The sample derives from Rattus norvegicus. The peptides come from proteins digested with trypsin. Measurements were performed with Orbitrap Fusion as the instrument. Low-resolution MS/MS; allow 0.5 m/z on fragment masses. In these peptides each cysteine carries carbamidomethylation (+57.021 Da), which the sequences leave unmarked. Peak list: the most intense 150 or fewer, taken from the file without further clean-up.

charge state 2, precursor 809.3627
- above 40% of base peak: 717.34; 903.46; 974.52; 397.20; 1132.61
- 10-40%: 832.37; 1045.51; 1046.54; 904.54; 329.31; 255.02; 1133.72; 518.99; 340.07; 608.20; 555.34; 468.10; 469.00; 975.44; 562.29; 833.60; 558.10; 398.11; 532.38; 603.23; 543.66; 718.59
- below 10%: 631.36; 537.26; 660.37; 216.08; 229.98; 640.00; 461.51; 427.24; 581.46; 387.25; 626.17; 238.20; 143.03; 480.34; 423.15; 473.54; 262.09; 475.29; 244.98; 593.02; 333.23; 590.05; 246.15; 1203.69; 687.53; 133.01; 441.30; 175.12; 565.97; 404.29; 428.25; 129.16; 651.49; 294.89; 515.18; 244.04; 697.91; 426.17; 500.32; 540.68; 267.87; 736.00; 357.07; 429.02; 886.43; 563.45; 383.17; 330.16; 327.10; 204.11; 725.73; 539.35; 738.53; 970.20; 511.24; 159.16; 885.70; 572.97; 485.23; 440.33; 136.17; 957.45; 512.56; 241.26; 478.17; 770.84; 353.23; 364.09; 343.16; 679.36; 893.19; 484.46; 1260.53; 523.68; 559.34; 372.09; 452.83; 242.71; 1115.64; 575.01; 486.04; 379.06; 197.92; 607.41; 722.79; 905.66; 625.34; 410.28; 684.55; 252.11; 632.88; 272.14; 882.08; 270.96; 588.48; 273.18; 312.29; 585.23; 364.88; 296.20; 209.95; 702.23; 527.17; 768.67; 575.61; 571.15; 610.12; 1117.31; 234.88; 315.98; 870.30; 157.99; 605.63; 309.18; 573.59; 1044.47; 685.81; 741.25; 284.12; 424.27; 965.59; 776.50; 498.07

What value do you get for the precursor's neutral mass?
It comes to 1616.711 Da, via (m/z − 1.00728) × 2.

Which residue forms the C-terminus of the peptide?
Residue: arginine (R).

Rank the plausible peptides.
EGGGGGASAAADGGAGAAASR, probability 99%

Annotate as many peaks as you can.
y9 = 717.34 | y11 = 903.46 | y12 = 974.52 | b6-H2O = 397.20 | y14 = 1132.61 | y10 = 832.37 | y13 = 1045.51 | y13 isotope = 1046.54 | y11 isotope = 904.54 | y14 isotope = 1133.72 | b5-H2O = 340.07 | b8-H2O = 555.34 | b7-H2O = 468.10 | y12 isotope = 975.44 | b6-H2O isotope = 398.11 | y6 = 532.38 | y7 = 603.23 | y8 = 660.37 | a3 = 216.08 | y4-NH3 or a6 = 387.25 | y2 = 262.09 | y5 = 475.29 | y3 = 333.23 | y15 = 1203.69 | y1 = 175.12 | y4 = 404.29 | y11-NH3 = 886.43 | a2 = 159.16 | y12-NH3 = 957.45 | y16 = 1260.53

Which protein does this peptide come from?
Kinase suppressor of ras 1 (Ksr1, A0A8I6AAT0), residues 16 to 36.

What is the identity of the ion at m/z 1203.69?
Identity of m/z 1203.69: y15 - the last 15 residues (ASAAADGGAGAAASR), charge 1+.

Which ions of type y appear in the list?
y1, y2, y3, y4, y5, y6, y7, y8, y9, y10, y11, y12, y13, y14, y15 and y16.